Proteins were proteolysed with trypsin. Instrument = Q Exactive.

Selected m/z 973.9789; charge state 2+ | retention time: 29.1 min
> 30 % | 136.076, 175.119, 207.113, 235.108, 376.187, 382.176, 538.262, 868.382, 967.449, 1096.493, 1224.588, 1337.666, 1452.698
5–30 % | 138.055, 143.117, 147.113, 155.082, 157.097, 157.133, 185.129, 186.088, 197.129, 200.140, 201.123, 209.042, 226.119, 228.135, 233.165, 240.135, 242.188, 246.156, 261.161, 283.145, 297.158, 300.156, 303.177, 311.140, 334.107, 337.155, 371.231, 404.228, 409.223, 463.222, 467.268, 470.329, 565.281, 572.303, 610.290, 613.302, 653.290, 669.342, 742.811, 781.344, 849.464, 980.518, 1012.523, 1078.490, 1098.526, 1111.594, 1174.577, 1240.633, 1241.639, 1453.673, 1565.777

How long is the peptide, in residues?
It has 16 residues.

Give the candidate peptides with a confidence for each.
AYFIDLKEVSQDEYAR
Estimated confidence: almost certain, 99%

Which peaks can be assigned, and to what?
{"175.12": "y(1)", "246.16": "y(2)", "409.22": "y(3)", "538.26": "y(4)", "653.29": "y(5)", "781.34": "y(6)", "868.38": "y(7)", "967.45": "y(8)", "1096.49": "y(9)", "1224.59": "y(10)", "1337.67": "y(11)", "669.34": "y(11)^2", "1452.70": "y(12)", "1565.78": "y(13)", "235.11": "b(2)", "382.18": "b(3)", "610.29": "b(5)", "980.52": "b(8)", "1078.49": "y(9)-H2O", "207.11": "a(2)", "233.17": "internal-FI-CO", "242.19": "internal-LK", "261.16": "internal-FI", "283.15": "internal-YF-CO", "311.14": "internal-YF", "371.23": "internal-LKE", "376.19": "internal-FID", "136.08": "Y immonium"}

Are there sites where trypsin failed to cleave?
The sequence shows 1: after K7.

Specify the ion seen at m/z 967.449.
It is y(8) at m/z 967.449: the last 8 residues (VSQDEYAR), charge 1+.